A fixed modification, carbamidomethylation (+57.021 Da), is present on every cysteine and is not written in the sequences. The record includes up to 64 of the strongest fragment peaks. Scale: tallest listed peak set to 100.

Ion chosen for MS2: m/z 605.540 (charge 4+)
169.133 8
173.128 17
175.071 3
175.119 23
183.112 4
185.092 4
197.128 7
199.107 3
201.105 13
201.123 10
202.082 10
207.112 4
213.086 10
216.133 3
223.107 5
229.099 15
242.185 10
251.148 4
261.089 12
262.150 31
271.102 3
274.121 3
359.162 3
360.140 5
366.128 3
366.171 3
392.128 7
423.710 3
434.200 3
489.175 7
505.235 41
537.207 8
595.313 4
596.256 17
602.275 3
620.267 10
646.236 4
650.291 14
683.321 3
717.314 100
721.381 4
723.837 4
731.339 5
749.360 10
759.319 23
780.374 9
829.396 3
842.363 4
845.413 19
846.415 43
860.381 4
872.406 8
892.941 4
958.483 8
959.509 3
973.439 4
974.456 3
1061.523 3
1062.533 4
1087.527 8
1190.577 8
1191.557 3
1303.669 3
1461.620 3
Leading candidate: ICANHYITPMMELKPN[+0.9840]AGSDR 0.90
PTMs: deamidation on N16
Elemental formula: C102H163N29O33S3
Explained intensity: 56%
Protein: Ran-specific GTPase-activating protein (RANBP1, P43487)
Residues: 98-118
Species: Homo sapiens
Precursor neutral mass: 2418.131 Da
Residues whose order the peaks leave open: I1-C2, A3-H5, P9-M11, G18-D20
Peak identities: 175.119 is y1; 185.092 is int(PN[+0.9840]-CO); 199.107 is int(TP); 201.105 is int(PM-CO); 213.086 is int(PN[+0.9840]); 229.099 is int(PM); 242.185 is int(LK); 261.089 is int(ME); 274.121 is b2; 359.162 is y7²⁺; 360.140 is int(PMM); 392.128 is int(MME); 434.200 is y4; 505.235 is y5; 596.256 is b5; 620.267 is y6; 717.314 is y7; 723.837 is y13²⁺; 759.319 is b6; 845.413 is y8; 872.406 is b7; 958.483 is y9; 973.439 is b8; 1087.527 is y10; 1461.620 is b12

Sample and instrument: The sample was taken from Homo sapiens. Conditions of this sample: material: cultured cells; fraction: HILIC fraction 13. Peptides were produced with trypsin as the protease. Fragmentation used: HCD.